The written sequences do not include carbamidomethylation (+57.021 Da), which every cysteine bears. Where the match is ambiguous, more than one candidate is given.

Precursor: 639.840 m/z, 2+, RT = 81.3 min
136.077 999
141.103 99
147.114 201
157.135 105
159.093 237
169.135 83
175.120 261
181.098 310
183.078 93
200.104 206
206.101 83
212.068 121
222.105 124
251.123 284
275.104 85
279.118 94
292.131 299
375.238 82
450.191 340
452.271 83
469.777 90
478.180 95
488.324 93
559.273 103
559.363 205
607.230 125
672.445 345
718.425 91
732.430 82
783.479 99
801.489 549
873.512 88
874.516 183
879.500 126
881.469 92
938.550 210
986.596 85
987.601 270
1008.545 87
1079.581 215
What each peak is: 175.120 = y1 | 375.238 = y3 | 488.324 = y4 | 559.363 = y5 | 672.445 = y6 | 801.489 = y7 | 938.550 = y8 | 469.777 = y8^2+ | 607.230 = b5 | 783.479 = y7-18 | 159.093 = imm W
Proposed sequence: GN[Ammonia-loss]WHELAILSR [70%] / anything else [30%]
Observed mass: 1277.665 Da

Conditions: Derived from Bombyx mori. Sample conditions: material: whole animal; time: egg, freshly laid (white); stage: egg. Proteins were subjected to digestion with trypsin. Mass spectrometer Orbitrap Exploris 480, fragmentation HCD.